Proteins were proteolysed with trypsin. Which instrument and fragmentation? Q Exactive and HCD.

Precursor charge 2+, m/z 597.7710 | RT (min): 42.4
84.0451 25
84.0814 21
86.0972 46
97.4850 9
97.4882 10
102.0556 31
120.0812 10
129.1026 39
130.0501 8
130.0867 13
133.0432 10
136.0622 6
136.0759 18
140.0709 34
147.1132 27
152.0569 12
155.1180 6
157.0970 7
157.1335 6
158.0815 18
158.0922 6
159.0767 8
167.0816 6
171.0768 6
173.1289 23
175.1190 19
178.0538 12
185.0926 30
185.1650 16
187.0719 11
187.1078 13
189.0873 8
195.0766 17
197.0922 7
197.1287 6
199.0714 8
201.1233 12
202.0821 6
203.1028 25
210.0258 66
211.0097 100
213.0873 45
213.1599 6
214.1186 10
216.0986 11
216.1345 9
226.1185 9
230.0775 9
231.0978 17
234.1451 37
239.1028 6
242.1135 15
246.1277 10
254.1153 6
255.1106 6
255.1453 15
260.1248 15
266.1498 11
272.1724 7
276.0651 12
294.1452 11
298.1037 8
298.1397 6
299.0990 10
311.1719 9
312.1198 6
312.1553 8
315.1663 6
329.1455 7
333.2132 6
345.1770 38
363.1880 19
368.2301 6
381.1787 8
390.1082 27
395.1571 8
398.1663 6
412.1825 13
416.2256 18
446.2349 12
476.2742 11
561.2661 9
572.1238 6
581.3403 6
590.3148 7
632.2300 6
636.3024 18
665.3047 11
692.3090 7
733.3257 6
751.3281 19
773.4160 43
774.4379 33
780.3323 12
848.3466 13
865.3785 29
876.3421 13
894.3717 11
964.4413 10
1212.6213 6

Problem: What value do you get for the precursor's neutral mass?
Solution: 1193.527 Da, obtained as 2 × (m/z − 1.00728).

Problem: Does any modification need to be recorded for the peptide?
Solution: Affirmative: carbamidomethylation on C6.

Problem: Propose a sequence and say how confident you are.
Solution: ETVNDC[+57.0215]IESK 0.99

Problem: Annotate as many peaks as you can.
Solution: y1+ +K at 147.11; y2+ +S at 234.15; y3+ +E at 363.19; y4+ +I at 476.27; y5+ +C[+57.0215] at 636.30; y6+ +D at 751.33; y7+ +N at 865.38; y8+ +V at 964.44; b2+ +ET at 231.10; y1-H2O+ at 129.10; y1-NH3+ at 130.09; y2-H2O+ at 216.13; y3-H2O+ at 345.18; y6-H2O+ at 733.33; y7-NH3+ at 848.35; b2-H2O+ at 213.09; b3-H2O+ at 312.16; a1+ at 102.06; a2+ at 203.10; int. TVN at 315.17; int. VND at 329.15; int. NDC[+57.0215] at 390.11; imm. E-H2O at 84.05; imm. K-NH3 at 84.08; imm. L/I at 86.10; imm. C(cam) at 133.04